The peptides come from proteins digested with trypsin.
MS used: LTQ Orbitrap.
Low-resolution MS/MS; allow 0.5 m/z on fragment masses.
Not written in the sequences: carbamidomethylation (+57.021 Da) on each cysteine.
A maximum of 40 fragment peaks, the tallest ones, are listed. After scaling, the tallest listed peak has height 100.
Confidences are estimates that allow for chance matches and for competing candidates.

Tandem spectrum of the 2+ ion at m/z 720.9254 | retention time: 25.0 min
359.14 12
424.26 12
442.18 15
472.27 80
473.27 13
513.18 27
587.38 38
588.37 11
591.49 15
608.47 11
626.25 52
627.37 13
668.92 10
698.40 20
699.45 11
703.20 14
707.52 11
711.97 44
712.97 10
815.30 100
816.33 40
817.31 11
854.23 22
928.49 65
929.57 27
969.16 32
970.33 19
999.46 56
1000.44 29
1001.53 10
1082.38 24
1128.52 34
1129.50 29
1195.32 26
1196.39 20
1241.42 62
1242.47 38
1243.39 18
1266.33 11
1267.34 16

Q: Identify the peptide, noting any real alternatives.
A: AKLEALVEDLIAR (confidence 0.99)

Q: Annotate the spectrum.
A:
y3 359.14
b4-18 424.26
b4 442.18
y4 472.27
y4 iso1 473.27
b5 513.18
y5 587.38
y5 iso1 588.37
b6 626.25
b6 iso1 627.37
precursor-18^2 711.97
y7 815.30
y7 iso1 816.33
b8 854.23
y8 928.49
y8 iso1 929.57
b9 969.16
b9 iso1 970.33
y9 999.46
y9 iso1 1000.44
b10 1082.38
y10 1128.52
y10 iso1 1129.50
b11 1195.32
b11 iso1 1196.39
y11 1241.42
y11 iso1 1242.47

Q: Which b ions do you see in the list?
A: b4, b5, b6, b8, b9, b10 and b11.

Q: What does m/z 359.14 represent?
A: That's y3 at m/z 359.14, in other words the last 3 residues (IAR), charge 1+.

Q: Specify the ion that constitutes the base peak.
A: The m/z 815.30 peak is y7, meaning the last 7 residues (VEDLIAR), charge 1+.